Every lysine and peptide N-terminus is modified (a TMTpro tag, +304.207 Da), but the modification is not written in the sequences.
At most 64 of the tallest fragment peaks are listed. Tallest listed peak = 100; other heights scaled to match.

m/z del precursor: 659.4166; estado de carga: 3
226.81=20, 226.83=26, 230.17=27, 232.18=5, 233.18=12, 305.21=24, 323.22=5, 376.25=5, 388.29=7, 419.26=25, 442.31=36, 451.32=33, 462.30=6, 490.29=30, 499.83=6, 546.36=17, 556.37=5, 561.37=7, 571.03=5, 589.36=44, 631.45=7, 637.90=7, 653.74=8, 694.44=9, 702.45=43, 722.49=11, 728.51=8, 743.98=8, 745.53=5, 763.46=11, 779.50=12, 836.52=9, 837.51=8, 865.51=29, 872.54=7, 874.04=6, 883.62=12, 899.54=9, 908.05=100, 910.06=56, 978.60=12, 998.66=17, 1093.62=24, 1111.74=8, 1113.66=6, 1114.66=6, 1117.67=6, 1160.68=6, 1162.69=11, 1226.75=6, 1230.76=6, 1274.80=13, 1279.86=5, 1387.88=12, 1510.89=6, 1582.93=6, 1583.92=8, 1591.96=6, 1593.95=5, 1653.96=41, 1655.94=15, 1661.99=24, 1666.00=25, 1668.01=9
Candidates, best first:
1. NAVLYIDKK (confidence 99%)
Modified residues: only the fixed ones
Chemical formula: C73[13C]21H157N15[15N]6O23
Mass error: -0.4 ppm
Intensity explained: 45%
Bond coverage: 8 of 8
From protein: Type I restriction enzyme endonuclease subunit (hsdR, Q6MH63)
Residues: 690-698
Residues whose order the peaks leave open: none
Ions assigned:
ion	m/z
intact tag	305.21
b1	419.26
y2(2+)	442.31
y1	451.32
a2	462.30
b2	490.29
y3(2+)	499.83
y4(2+)	556.37
a3	561.37
b3	589.36
y5(2+)	637.90
parent-17(3+)	653.74
y6(2+)	694.44
b4	702.45
y7(2+)	743.98
b8(2+)	763.46
y8(2+)	779.50
a5	837.51
b5	865.51
y2	883.62
b6	978.60
y3	998.66
b7	1093.62
y4	1111.74
y5	1274.80
y6	1387.88

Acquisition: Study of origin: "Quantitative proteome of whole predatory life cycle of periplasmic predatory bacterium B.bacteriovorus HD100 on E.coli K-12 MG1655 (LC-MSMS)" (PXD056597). The analysed material came from Bdellovibrio bacteriovorus HD100. Experimental condition: strain: HD100 and K-12 MG1655; material: cell pellet; genotype: wild type; medium: Ca/HEPES buffer. Peptides were produced with trypsin as the protease. The peptides were measured on Orbitrap Fusion Lumos.